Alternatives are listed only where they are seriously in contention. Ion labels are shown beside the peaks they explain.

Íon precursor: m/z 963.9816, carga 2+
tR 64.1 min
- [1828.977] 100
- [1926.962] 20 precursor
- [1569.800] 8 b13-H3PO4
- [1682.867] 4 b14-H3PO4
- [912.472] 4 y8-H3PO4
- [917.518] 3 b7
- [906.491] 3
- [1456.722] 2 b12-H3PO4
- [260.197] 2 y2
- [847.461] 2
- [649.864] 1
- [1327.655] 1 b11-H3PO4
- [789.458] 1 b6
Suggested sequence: YKDIIRQPS(+79.97)EDEIIK [0.90]
Chemical formula: C82H136N21O30P; Precursor error: -0.7 ppm; Bond coverage: 3 of 14; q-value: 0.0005; Precursor neutral mass: 1925.949 Da

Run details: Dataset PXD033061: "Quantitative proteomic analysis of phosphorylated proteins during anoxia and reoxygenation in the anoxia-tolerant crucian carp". Sample from Carassius carassius. The proteins underwent trypsin digestion. Instrument for these spectra: Q Exactive.